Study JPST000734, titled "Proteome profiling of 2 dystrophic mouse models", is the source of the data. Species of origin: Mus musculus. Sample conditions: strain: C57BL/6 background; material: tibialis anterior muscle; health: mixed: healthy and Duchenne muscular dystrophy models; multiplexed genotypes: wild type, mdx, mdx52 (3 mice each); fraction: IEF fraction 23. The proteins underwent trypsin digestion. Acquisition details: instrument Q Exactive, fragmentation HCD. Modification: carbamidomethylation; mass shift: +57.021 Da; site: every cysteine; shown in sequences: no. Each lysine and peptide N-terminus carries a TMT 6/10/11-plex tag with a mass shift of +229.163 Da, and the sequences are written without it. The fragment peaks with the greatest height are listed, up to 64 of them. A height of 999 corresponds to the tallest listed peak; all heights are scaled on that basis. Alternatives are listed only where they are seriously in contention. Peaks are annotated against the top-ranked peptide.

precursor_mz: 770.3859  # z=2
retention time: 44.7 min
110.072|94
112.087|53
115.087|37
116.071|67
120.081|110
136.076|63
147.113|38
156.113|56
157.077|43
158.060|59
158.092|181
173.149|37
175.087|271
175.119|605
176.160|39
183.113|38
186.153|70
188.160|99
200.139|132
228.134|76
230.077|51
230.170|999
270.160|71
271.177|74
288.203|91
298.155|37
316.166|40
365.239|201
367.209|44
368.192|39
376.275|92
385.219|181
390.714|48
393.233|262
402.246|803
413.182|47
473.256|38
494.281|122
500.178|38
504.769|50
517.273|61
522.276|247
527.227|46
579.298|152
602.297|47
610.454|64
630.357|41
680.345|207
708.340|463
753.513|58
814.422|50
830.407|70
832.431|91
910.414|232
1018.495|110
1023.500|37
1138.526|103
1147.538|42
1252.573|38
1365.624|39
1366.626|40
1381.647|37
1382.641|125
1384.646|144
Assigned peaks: 175.12 y1, 288.20 y2, 402.25 y3, 517.27 y4, 630.36 y5, 832.43 y6, 1018.50 y8, 1147.54 y9, 393.23 b1, 522.28 b2, 579.30 b3, 708.34 b4, 910.41 b5, 1023.50 b6, 1138.53 b7, 1252.57 b8, 158.09 y1-17, 271.18 y2-17, 385.22 y3-17, 814.42 y6-18, 365.24 a1, 494.28 a2, 680.35 a4, 200.14 NL-28 internal, 228.13 NL internal, 230.08 DN internal, 316.17 W(+15.99)L internal, 112.09 imm(R-17), 136.08 imm(Y), 230.17 cleaved tag
Best match: YEGEW(+15.99)LDNLR, 0.90
Elemental formula: C66[13C]4H103N16[15N]O22 | Theoretical neutral mass: 1538.7568 Da | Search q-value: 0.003 | Protein's organism: Mus musculus | Residues the ladder does not order: none